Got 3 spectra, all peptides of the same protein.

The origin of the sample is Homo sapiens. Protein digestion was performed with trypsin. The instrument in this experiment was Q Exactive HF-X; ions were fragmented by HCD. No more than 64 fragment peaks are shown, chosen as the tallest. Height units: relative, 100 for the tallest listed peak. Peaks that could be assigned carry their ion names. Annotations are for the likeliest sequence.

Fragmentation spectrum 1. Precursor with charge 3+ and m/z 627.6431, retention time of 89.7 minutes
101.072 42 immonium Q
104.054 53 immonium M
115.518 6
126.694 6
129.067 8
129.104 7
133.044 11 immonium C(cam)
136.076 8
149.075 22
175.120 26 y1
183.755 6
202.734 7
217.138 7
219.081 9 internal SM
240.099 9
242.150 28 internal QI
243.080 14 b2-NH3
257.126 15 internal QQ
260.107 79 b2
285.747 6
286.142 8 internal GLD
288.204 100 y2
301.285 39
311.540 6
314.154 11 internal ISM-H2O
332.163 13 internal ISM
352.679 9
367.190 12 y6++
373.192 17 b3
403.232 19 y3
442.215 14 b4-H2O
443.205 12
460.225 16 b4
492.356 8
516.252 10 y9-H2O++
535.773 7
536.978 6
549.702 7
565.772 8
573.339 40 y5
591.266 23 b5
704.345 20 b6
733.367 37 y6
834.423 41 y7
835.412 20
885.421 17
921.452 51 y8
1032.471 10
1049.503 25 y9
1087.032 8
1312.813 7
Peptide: MQISMLQQSTC(cam)GLDLR (0.99)

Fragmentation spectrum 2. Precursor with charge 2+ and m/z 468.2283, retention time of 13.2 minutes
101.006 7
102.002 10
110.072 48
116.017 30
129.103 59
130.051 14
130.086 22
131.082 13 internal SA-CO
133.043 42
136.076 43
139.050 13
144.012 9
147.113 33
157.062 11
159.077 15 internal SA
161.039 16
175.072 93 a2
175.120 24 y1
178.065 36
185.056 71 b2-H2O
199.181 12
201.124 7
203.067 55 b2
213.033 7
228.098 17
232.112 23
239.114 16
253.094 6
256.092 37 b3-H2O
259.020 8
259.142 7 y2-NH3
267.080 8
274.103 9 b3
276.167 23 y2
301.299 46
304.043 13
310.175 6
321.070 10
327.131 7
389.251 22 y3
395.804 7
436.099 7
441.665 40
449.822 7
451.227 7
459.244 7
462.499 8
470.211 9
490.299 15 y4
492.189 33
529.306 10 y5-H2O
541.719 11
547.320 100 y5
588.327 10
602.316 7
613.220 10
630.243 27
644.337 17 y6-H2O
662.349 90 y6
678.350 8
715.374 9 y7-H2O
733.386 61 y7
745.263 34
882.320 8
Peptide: DSADGTITR (0.99)
Probable second peptide in the scan: C(cam)C(cam)VTHDC(cam)C(cam)YK (3+), giving y1 = 147.113, y2 = 310.175, b2 = 321.070, y3 = 470.211, y4 = 630.243, y5 = 745.263, y6 = 882.320

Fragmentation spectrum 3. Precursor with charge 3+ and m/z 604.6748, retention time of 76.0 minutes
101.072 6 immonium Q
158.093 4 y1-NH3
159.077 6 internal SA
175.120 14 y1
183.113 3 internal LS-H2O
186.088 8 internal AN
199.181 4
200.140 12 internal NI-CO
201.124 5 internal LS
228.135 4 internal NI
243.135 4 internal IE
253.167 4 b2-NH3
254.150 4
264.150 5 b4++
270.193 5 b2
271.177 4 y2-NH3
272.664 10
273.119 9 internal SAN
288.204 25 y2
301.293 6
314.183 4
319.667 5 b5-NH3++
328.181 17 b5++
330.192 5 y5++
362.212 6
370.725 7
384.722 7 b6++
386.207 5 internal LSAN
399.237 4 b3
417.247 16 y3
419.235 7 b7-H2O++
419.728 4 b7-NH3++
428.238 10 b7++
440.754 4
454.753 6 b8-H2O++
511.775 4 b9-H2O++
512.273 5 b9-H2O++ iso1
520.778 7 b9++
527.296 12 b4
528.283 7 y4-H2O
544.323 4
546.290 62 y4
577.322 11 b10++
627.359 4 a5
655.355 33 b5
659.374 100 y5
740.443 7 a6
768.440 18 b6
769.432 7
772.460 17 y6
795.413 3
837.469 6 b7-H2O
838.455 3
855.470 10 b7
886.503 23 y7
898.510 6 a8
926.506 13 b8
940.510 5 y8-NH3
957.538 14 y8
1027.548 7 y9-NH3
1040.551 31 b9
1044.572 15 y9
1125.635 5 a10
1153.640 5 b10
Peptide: IREQQLSANIIEELR (0.99)

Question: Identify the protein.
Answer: Sushi repeat-containing protein SRPX2 (SRPX2, O60687).

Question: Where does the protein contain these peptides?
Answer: DSADGTITR (212-220), MQISMLQQSTCGLDLR (359-374), IREQQLSANIIEELR (392-406).

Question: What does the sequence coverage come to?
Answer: 40 of its 465 residues (9%).